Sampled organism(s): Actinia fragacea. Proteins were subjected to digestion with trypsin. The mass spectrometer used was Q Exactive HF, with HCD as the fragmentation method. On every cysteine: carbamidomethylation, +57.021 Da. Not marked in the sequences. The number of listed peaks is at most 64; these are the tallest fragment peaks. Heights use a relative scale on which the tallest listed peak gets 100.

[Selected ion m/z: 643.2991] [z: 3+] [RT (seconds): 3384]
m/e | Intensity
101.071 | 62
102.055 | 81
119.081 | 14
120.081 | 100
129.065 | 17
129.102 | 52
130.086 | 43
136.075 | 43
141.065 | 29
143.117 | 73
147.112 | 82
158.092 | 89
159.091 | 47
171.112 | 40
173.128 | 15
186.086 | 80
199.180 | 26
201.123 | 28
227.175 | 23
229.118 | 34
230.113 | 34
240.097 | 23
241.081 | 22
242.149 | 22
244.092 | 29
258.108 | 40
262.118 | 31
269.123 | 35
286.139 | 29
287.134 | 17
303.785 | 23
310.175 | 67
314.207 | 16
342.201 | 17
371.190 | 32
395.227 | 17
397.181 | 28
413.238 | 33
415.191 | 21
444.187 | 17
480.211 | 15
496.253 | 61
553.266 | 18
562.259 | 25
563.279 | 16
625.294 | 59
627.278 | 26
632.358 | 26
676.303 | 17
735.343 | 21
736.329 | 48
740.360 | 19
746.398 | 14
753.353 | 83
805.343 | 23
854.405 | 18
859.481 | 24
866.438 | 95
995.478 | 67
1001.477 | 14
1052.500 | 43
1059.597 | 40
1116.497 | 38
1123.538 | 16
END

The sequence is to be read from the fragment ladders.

Precursor m/z = 643.2991, charge = 3+, neutral mass = 1926.875 Da.

The y-ion series, read from the C-terminus, with a start of 19.018 (water plus a proton):
y1 147.112: +128.094 = K
y2 310.175: +163.063 = Y
y3 496.253: +186.078 = W
y4 625.294: +129.041 = E
y5 753.353: +128.059 = Q
y6 866.438: +113.085 = L/I
y7 995.478: +129.040 = E
y8 1123.538: +128.060 = Q
Delta (MH+ - last y): 804.34 = a stretch that the mass alone does not identify

b series | from N-terminus | start H+ (1.007):
b2 186.086: +185.079 = possibly A + N, or G + Q
b3 287.134: +101.048 = T
b4 415.191: +128.057 = Q
b5 562.259: +147.068 = F
b6 676.303: +114.044 = N
b7 805.343: +129.040 = E

From these steps alone: (185.079 Da)TQFNEQELQEWYK. Mass does not tell L from I, so L stands for either.

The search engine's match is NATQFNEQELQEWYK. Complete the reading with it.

NA accounts for the 185.079 gap (calc. 185.080).
Calculated mass 1926.875 Da; observed 1926.875 Da.

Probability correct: 99%
Identified fragments: 120.081 Imm-F | 866.438 y6 | 158.092 a2 | 753.353 y5 | 147.112 y1 | 102.055 Imm-E | 186.086 b2 | 310.175 y2 | 995.478 y7 | 101.071 Imm-Q | 496.253 y3 | 625.294 y4 | 129.102 y1-H2O | 736.329 y5-NH3 | 159.091 Imm-W | 136.075 Imm-Y | 130.086 y1-NH3 | 258.108 int EQ | 269.123 b3-H2O | 230.113 int TQ | 371.190 int QEL | 262.118 int FN | 244.092 int NE | 397.181 b4-H2O | 562.259 b5 | 240.097 int EQ-H2O | 805.343 b7 | 242.149 int LQ | 735.343 y5-H2O | 415.191 b4 | 553.266 y8-H2O^2+ | 287.134 b3 | 444.187 int QEW | 676.303 b6 | 1123.538 y8